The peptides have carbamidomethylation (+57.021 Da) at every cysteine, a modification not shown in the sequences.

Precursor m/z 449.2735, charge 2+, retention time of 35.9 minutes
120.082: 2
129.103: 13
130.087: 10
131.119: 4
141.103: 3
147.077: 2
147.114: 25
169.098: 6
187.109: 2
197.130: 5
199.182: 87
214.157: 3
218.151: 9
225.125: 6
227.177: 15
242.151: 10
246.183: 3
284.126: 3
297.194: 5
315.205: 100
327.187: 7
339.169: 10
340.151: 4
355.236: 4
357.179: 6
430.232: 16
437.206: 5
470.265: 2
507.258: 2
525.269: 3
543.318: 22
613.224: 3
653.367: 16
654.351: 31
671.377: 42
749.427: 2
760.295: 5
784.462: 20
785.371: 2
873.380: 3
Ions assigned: 129.10: y1-H2O, 130.09: y1-NH3, 141.10: internal-PA-CO, 147.11: y1, 169.10: internal-PA, 199.18: a2, 214.16: internal-LQ-CO, 218.15: y2, 227.18: b2, 242.15: internal-LQ, 284.13: internal-DPA, 297.19: y3-H2O, 315.21: y3, 327.19: y6-H2O++, 355.24: b3, 357.18: internal-QLD, 430.23: y4, 470.27: internal-LQLD, 543.32: y5, 653.37: y6-H2O, 654.35: y6-NH3, 671.38: y6, 784.46: y7
Hits:
1. LLQLDPAK, probability 0.99
Molecular formula: C41H72N10O12
Calculated mass: 896.5331 Da
Precursor mass error: -0.7 ppm
Organism: Trichoplusia ni
Measured neutral mass: 896.532 Da
Stretches of unproven order: none

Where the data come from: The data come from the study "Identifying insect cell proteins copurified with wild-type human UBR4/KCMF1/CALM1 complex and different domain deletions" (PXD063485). The analysed material came from Trichoplusia ni. The protease used was trypsin. Fragmentation by HCD; spectra measured on Orbitrap Exploris 480.